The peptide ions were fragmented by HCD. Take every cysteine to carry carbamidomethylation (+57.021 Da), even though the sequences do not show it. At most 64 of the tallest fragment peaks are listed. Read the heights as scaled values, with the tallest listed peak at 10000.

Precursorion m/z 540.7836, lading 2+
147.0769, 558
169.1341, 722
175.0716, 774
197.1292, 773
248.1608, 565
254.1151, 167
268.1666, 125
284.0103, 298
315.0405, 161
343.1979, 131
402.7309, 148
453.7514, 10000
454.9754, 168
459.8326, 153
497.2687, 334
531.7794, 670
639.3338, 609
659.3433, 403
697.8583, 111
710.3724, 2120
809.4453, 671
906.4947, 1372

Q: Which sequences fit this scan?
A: SSPVAYVETK
Confidence: 99%

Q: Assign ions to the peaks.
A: 147.0769 (a2) | 169.1341 (int PV-28) | 175.0716 (b2) | 197.1292 (int PV) | 248.1608 (y2) | 254.1151 (b3-18) | 268.1666 (int PVA) | 453.7514 (y8^2) | 497.2687 (y9^2) | 531.7794 (p-18^2) | 639.3338 (y5) | 659.3433 (int PVAYVE) | 710.3724 (y6) | 809.4453 (y7) | 906.4947 (y8)

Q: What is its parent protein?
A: Ubiquitin carboxyl-terminal hydrolase 10 (USP10, Q14694), residues 354 to 363.

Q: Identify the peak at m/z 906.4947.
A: Ion: y8. m/z: 906.4947. Corresponds to the last 8 residues (PVAYVETK), charge 1+.